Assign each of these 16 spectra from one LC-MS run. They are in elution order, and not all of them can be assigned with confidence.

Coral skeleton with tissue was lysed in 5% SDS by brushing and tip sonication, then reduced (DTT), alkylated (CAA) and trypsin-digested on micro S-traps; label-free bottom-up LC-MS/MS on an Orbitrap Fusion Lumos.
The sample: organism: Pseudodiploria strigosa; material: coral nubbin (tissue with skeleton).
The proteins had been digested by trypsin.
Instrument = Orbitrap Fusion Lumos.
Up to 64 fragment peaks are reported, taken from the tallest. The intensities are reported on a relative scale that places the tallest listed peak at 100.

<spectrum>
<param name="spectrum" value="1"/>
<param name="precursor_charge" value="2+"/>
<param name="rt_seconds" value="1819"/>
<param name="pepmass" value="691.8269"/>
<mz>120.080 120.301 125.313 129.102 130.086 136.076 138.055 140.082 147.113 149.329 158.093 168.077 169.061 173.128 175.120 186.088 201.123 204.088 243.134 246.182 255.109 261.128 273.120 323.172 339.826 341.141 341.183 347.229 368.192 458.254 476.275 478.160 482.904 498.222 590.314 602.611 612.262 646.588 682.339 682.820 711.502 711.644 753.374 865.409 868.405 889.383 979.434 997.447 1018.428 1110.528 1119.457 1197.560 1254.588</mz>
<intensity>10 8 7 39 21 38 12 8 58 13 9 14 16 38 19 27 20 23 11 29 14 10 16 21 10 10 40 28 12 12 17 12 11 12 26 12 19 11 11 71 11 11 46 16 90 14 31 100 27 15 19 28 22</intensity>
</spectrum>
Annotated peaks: nothing assigned
Leading candidate: no peptide assigned
Precursor neutral mass: 1381.639 Da

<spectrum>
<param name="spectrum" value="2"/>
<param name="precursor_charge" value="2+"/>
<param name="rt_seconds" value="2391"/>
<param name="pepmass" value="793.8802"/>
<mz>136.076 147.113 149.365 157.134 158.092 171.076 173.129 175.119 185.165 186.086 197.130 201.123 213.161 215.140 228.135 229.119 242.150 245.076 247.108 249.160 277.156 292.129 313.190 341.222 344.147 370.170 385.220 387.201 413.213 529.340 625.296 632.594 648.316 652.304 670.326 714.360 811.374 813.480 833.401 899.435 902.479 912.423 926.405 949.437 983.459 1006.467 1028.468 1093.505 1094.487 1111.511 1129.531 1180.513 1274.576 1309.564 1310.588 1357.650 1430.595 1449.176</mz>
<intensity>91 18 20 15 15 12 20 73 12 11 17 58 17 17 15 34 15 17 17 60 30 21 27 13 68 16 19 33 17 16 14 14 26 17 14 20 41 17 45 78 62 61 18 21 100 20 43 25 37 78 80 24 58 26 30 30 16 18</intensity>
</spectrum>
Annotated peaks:
136.076 imm(Y)
1129.531 y9
1111.511 y9-H2O
899.435 y7
175.119 y1
344.147 b3
201.123 a2
1028.468 y8
229.119 b2
1357.650 y11
714.360 y5
158.092 y1-NH3
670.326 y11-H2O++
Leading candidate: VEDLTEGQTYQFR selected as M+1 (confidence 99%)
Modified residues: none | Theoretical neutral mass: 1584.7420 Da | Precursor neutral mass: 1585.746 Da (M+1 peak) | Order taken from the database: V1-E2, G7-Q8, T9-F12

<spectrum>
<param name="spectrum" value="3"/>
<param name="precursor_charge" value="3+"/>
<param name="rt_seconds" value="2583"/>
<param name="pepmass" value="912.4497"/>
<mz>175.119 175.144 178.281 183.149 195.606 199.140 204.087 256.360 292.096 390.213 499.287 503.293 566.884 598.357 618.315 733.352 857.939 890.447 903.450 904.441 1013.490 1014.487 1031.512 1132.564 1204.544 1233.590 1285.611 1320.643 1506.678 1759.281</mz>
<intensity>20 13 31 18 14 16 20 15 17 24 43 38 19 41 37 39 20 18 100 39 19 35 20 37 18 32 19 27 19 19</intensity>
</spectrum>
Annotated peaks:
903.450 y8
499.287 b5
598.357 b6
733.352 y6
503.293 y4
618.315 y5
1132.564 y10
1014.487 y9-NH3
1233.590 y11
1320.643 y12
390.213 y3
1031.512 y9
175.119 y1
1506.678 y14
1013.490 y9-H2O
292.096 int. M[Oxidation]GS
195.606 y3++
Leading candidate: VDKGVVPLM[Oxidation]GSEGESTTQGLDDLSQR selected as M+1 (confidence 70%) or VDKGVVP[Oxidation]LMGSEGESTTQGLDDLSQR selected as M+1 (confidence 25%)
Precursor neutral mass: 2734.327 Da (M+1 peak)

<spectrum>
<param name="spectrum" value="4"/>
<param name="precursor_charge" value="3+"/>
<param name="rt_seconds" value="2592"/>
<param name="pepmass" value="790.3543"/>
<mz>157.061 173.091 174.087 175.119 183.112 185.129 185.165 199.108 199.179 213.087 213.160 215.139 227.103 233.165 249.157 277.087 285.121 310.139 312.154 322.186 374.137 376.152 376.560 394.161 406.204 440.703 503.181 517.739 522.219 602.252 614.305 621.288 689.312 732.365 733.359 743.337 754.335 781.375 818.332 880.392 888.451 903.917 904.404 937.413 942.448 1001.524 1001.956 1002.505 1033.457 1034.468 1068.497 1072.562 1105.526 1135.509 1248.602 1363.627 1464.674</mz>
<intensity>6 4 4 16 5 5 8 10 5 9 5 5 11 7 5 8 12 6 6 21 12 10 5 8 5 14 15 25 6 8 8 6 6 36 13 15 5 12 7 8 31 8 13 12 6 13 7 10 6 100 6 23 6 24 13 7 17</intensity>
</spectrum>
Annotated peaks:
1034.468 y8
517.739 y8++
1135.509 y9
322.186 y2
1464.674 y12
175.119 y1
743.337 y5
503.181 int. PEM[Oxidation]E
440.703 y6++
1248.602 y10
374.137 int. PEM[Oxidation]
937.413 y7
285.121 b3-H2O
227.103 int. PE
376.152 int. M[Oxidation]EV
199.108 int. TP
880.392 y6
602.252 int. PEM[Oxidation]EV
277.087 int. EM[Oxidation]
1363.627 y11
157.061 b2-H2O
689.312 y17+++
1033.457 y17++
215.139 int. LT
Leading candidate: SSQPEM[Oxidation]EVTDLTPGHEYEFR selected as M+1 (confidence 70%) or SSQP[Oxidation]EMEVTDLTPGHEYEFR selected as M+1 (confidence 25%)
Precursor neutral mass: 2368.041 Da (M+1 peak)

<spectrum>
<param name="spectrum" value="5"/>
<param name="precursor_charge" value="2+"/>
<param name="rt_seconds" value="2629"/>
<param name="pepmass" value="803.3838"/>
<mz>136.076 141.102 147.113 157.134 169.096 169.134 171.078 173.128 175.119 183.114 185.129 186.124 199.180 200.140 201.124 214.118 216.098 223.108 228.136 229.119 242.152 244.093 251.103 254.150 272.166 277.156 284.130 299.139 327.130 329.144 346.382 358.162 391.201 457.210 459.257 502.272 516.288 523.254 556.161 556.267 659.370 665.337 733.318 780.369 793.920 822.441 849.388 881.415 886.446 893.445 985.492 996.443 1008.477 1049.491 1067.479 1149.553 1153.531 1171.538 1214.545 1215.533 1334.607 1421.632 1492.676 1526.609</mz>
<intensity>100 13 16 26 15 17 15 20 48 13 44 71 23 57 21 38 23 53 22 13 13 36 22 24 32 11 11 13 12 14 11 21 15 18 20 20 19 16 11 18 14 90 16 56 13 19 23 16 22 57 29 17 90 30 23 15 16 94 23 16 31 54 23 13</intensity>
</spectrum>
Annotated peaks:
136.076 imm(Y)
186.124 a2
200.140 y2-H2O
214.118 b2
1049.491 y9
985.492 y9-CH4SO
886.446 y8
201.124 y2-NH3
459.257 y5-CH4SO
457.210 b4
556.267 b5
147.113 y1
523.254 y5
329.144 b3
659.370 y7-CH4SO
Leading candidate: NVDQVYYSISAM[Oxidation]AK selected as M+1 (confidence 65%)
Precursor neutral mass: 1604.753 Da (M+1 peak)

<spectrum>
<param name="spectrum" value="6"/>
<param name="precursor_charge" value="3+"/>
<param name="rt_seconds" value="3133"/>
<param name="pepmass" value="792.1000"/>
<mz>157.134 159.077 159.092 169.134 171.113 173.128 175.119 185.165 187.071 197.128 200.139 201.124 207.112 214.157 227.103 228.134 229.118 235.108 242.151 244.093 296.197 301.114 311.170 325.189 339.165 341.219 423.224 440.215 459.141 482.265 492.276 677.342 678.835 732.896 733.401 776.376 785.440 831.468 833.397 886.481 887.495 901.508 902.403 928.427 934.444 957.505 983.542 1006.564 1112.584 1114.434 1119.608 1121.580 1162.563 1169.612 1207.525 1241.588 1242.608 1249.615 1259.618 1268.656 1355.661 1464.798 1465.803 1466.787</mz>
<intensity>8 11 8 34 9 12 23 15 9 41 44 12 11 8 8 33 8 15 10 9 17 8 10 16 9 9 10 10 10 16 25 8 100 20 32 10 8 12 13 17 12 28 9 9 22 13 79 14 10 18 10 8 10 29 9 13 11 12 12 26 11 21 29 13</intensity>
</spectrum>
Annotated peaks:
983.542 y8
733.401 y13++ isotope
1169.612 y10
1465.803 y13 isotope
1268.656 y11
492.276 y8++
175.119 y1
1464.798 y13
732.896 y13++
296.197 int. VPV
886.481 y7
325.189 int. NLP
1006.564 b20++
887.495 y16++
1112.584 y9
341.219 int. LNL
785.440 parent-H2O+++
301.114 int. GEN
159.092 imm(W)
Leading candidate: AGENLNLPVPVVGEPPATKQWR selected as M+2 (confidence 85%)
Modified residues: none | Theoretical neutral mass: 2371.2648 Da | Precursor neutral mass: 2373.278 Da (M+2 peak) | Order taken from the database: A1-N6, L7-V9, P10-V11, P16-Q20

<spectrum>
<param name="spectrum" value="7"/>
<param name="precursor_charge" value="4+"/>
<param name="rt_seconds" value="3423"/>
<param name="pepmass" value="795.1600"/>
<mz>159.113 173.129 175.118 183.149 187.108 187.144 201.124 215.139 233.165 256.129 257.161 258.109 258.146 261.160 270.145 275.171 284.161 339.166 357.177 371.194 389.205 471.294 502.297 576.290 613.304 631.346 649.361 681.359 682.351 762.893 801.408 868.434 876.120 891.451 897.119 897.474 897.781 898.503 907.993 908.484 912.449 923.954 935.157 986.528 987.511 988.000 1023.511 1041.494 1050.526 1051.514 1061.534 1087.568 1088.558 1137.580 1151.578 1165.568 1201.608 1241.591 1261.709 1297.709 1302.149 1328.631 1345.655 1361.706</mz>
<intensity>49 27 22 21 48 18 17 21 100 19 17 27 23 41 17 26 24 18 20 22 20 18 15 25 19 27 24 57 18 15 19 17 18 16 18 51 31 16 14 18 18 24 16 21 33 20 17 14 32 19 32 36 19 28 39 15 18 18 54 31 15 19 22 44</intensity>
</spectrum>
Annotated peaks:
681.359 y12++
159.113 a2
187.108 b2
1361.706 y12
1151.578 y10
1087.568 y10-CH4SO
987.511 y17++
1050.526 y9
1297.709 y12-CH4SO
631.346 y5
275.171 y2
576.290 y10++
649.361 y12-CH4SO++
258.146 y2-NH3
986.528 y9-CH4SO
389.205 int. SSTL
357.177 b4-H2O
256.129 b3-H2O
801.408 y21+++
1201.608 y21++
897.119 y24+++
257.161 y2-H2O
762.893 y13++
502.297 y4
Leading candidate: VSSTLSSLEGELKGTYYPLTGM[Oxidation]SKEVQQK selected as M+1 (confidence 90%)
Modified residues: oxidation on M22 | Theoretical neutral mass: 3175.5959 Da | Precursor neutral mass: 3176.611 Da (M+1 peak) | Order taken from the database: V1-S2, S3-L5, S6-L8, E9-L12, K13-Y16, P18-L19, G21-K24, V26-Q27, Q28-K29

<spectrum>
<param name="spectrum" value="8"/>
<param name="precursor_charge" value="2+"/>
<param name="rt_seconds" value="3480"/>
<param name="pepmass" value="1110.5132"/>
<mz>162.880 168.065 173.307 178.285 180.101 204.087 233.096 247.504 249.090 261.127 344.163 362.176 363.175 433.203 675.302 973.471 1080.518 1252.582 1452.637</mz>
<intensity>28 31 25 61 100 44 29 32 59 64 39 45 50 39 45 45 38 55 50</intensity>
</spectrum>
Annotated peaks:
261.127 b2
675.302 y6
973.471 y9
362.176 b3
344.163 b3-H2O
433.203 y4
Leading candidate: LM[Oxidation]TMFQSLYDNALNQDGNK selected as M+1 (confidence 90%)
Modified residues: oxidation on M2 | Theoretical neutral mass: 2218.0035 Da | Precursor neutral mass: 2219.012 Da (M+1 peak) | Order taken from the database: L1-M2, M4-D10, N11-L13, N14-Q15, D16-K19

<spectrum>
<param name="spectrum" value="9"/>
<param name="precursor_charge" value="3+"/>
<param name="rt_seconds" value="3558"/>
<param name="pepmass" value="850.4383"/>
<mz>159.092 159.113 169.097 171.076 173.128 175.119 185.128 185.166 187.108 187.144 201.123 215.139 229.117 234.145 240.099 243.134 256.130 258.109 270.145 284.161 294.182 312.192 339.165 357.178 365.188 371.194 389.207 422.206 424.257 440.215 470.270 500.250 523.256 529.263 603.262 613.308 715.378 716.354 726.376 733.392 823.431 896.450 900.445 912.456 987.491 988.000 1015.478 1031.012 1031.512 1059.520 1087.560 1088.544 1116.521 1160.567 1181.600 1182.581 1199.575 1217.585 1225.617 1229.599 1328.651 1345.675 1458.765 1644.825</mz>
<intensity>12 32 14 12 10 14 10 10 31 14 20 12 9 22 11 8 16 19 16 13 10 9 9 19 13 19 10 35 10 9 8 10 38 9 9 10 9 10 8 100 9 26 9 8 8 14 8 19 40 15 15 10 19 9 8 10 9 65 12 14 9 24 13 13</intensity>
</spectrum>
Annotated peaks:
733.392 y7
1217.585 y11
1031.512 y19++ isotope
523.256 y5
422.206 y4
159.113 a2
187.108 b2
896.450 y8
1345.675 y12
234.145 y2
201.123 int. LS
357.178 b4-H2O
1031.012 y19++
256.130 b3-H2O
1087.560 y20++
1059.520 y9
169.097 b2-H2O
988.000 y18++ isotope
187.144 int. TL-CO
365.188 y3
1458.765 y13
1644.825 y15
215.139 int. TL
500.250 int. PLTGM
716.354 y7-NH3
294.182 int. PLT-H2O
173.128 int. LS-CO
1328.651 y12-NH3
1160.567 y10
440.215 y8-NH3++
715.378 y7-H2O
1199.575 y11-H2O
312.192 int. PLT
243.134 int. LE
1181.600 y22++
987.491 y18++
Leading candidate: VSSTLSSLEGELKGTYYPLTGMSK selected as M+1 (confidence 99%)
Modified residues: none | Theoretical neutral mass: 2547.2778 Da | Precursor neutral mass: 2548.293 Da (M+1 peak) | Order taken from the database: V1-S2, S3-T4, S7-E9, G10-E11, P18-L19, S23-K24

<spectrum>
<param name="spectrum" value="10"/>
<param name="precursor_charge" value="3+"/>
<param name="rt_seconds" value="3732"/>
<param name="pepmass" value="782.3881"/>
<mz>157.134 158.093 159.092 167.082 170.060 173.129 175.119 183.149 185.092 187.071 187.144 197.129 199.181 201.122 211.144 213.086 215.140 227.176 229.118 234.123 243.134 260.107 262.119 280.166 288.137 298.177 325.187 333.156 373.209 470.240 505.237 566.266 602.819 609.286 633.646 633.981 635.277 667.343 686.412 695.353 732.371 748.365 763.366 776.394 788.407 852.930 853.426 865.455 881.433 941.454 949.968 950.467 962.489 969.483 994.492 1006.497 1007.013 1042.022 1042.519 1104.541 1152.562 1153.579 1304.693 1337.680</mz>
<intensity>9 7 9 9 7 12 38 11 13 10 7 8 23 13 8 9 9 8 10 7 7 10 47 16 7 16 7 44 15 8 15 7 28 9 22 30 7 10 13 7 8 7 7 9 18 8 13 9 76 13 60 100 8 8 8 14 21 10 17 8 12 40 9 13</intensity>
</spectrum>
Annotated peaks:
950.467 y16++ isotope
881.433 y15++
949.968 y16++
262.119 b2
333.156 b3
175.119 y1
602.819 y10++
788.407 y13++
1042.519 y18++ isotope
505.237 y4
1006.497 y17++
853.426 y14++ isotope
941.454 y16-NH3++
1042.022 y18++
667.343 y11++
776.394 parent-NH3+++
852.930 y14++
234.123 a2
158.093 y1-NH3
566.266 b5-NH3
Leading candidate: FNALHGELEESRTLLEQSDR selected as M+1 (confidence 99%)
Modified residues: none | Theoretical neutral mass: 2343.1455 Da | Precursor neutral mass: 2344.142 Da (M+1 peak) | Order taken from the database: F1-N2, L8-E9, S11-E16, Q17-D19

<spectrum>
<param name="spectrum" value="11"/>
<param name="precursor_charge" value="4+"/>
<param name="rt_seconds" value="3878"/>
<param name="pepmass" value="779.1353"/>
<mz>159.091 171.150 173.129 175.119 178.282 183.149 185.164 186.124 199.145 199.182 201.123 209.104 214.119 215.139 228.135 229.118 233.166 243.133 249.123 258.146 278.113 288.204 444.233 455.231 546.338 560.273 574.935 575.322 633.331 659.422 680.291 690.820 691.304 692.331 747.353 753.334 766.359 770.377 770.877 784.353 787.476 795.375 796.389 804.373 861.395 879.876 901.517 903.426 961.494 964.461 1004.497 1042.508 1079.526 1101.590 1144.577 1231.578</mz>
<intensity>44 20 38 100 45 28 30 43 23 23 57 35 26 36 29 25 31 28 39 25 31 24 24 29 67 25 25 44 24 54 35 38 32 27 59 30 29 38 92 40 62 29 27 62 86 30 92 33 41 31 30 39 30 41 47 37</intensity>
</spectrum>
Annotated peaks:
175.119 y1
901.517 y9
861.395 b15++
546.338 y5
787.476 y8
804.373 b14++
747.353 b13++
659.422 y6
690.820 b12++
209.104 b2
795.375 b7
560.273 b10-H2O++
Leading candidate: HAETELNDARDQINNFTNQNGALAATKR selected as M+1 (confidence 70%) or HAETELNDARDQINNFTNQN[Deamidated]GALAATKR (confidence 10%) or HAETELNDARDQINNFTN[Deamidated]QNGALAATKR (confidence 5%)
Precursor neutral mass: 3112.512 Da (M+1 peak)

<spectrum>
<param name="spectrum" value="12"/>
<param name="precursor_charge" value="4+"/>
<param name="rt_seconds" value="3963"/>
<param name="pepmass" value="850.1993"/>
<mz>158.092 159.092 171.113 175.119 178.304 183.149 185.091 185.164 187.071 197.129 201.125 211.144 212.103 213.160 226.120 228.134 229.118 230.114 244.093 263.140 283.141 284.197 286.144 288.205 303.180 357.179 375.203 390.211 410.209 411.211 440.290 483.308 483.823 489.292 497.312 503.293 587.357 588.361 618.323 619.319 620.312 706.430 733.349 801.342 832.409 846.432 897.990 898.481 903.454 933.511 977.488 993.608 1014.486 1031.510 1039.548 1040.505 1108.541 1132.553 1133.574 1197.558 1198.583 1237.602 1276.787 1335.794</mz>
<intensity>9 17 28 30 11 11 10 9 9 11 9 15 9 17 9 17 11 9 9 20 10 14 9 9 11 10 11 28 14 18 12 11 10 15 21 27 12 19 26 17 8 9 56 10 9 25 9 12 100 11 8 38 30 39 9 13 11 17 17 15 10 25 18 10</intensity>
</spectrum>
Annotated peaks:
903.454 y8
733.349 y6
1031.510 y9
1014.486 y9-NH3
175.119 y1
171.113 b2
390.211 y3
503.293 y4
618.323 y5
846.432 y7
1276.787 b13
1132.553 y10
211.144 int. IP
284.197 b3
197.129 int. VP
303.180 y2
229.118 int. LD
183.149 int. IP-CO
212.103 int. TQ-H2O
201.125 int. LS
230.114 int. TQ
187.071 int. EG
158.092 y1-NH3
Leading candidate: GIIPGIKVDKGVVPLMGSEGESTTQGLDDLSQR selected as M+1 (confidence 90%)
Modified residues: none | Theoretical neutral mass: 3395.7606 Da | Precursor neutral mass: 3396.768 Da (M+1 peak) | Order taken from the database: G1-I2, P4-V13, P14-T23

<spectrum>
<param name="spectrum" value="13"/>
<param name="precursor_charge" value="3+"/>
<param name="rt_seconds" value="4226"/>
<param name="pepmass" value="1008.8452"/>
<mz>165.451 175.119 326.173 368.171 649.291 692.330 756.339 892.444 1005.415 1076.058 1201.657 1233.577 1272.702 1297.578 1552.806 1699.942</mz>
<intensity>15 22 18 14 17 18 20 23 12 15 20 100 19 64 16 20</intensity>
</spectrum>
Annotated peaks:
1233.577 y11-CH4SO
1297.578 y11
175.119 y1
756.339 y6
1201.657 b10
1272.702 b11
326.173 b3-H2O
649.291 y11++
Leading candidate: ETLLQDFRVVAQGVGIPEDSIFTM[Oxidation]ADR selected as M+1 (confidence 55%)
Precursor neutral mass: 3023.514 Da (M+1 peak)

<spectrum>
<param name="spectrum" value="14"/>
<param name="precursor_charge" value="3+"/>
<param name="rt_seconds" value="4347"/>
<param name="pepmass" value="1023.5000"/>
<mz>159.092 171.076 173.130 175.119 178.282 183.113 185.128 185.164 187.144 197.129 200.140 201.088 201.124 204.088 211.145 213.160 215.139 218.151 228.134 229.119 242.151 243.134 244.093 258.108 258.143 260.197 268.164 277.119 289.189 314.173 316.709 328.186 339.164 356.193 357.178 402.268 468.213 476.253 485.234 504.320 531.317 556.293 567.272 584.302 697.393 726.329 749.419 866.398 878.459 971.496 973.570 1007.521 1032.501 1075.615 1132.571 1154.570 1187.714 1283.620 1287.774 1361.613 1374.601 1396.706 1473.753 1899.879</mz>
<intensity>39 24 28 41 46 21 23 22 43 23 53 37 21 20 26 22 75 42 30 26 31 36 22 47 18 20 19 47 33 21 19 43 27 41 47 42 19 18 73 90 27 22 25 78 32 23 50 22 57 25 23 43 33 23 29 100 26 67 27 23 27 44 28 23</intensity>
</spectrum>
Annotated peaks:
1154.570 y10
584.302 b5
215.139 int. LE-CO
485.234 b4
1283.620 y11
878.459 y8
200.140 a2
749.419 y7
357.178 int. QEV
277.119 int. EF
258.108 int. QE
1396.706 y12
1007.521 y9
402.268 y4
218.151 y2
356.193 b3
201.088 int. AE
243.134 int. LE
289.189 y3
697.393 b6
242.151 int. LQ
228.134 b2
531.317 y5
339.164 b3-NH3
229.119 int. EV
567.272 b5-NH3
185.128 int. IA
185.164 int. VI-CO
213.160 int. VI
201.124 y2-NH3
314.173 int. IAE
468.213 b4-NH3
258.143 int. SGL
Leading candidate: NLQEVIAETDEDGSGLLEFEEFAELAAK selected as M+1 (confidence 99%)
Modified residues: none | Theoretical neutral mass: 3066.4557 Da | Precursor neutral mass: 3067.478 Da (M+1 peak) | Order taken from the database: N1-L2, A7-L16, F22-A23, A27-K28

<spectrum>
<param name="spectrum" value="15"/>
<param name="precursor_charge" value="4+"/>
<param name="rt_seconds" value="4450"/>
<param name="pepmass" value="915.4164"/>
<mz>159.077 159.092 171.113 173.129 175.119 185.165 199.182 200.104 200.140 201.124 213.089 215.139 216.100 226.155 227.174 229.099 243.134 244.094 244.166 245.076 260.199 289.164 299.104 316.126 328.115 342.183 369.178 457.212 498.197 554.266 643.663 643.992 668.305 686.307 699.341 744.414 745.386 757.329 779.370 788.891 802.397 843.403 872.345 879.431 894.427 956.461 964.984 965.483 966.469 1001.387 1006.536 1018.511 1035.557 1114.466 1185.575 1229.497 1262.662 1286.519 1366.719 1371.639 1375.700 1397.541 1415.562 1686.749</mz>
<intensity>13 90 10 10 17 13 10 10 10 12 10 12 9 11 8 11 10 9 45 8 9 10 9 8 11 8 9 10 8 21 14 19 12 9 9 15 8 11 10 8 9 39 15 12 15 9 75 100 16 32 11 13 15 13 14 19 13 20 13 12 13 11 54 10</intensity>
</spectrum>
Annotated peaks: nothing assigned
Leading candidate: unidentified
Precursor neutral mass: 3657.636 Da

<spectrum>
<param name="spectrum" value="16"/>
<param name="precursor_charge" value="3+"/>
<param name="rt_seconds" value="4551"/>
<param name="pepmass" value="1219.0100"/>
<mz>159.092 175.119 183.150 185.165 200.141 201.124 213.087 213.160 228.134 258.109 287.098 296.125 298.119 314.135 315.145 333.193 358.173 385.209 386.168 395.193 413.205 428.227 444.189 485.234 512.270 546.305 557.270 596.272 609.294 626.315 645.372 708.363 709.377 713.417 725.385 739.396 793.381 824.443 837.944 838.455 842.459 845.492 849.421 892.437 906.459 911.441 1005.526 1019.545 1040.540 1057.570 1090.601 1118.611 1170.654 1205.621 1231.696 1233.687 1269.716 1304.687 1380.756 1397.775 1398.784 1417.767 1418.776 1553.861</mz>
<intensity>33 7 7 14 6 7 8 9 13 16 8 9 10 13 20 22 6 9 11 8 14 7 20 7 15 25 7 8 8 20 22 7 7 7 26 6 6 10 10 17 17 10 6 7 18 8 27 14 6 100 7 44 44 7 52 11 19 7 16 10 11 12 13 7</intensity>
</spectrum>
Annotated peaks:
1057.570 y9
1170.654 y10
159.092 imm(W)
546.305 y4
333.193 y2
645.372 y5
626.315 int. PDTVVN
444.189 int. WQE
1269.716 y11
1380.756 y12-NH3
512.270 int. PDTVV
185.165 a2
1019.545 y18++
413.205 int. PDTV
314.135 int. PDT
228.134 int. GGL
1398.784 y12 isotope
845.492 y7
1397.775 y12
296.125 int. PDT-H2O
213.160 b2
428.227 int. IWQ
557.270 int. IWQE
1040.540 y9-NH3
Leading candidate: IVGGLGREYIIWQEVVDNNVQVLPDTVVNVWK selected as M+3 (confidence 70%) or IVGGLGREYIIWQEVVDN[Deamidated]NVQVLPDTVVNVWK selected as M+2 (confidence 10%) or IVGGLGREYIIWQEVVDNN[Deamidated]VQVLPDTVVNVWK selected as M+2 (confidence 5%)
Precursor neutral mass: 3654.008 Da (M+3 peak)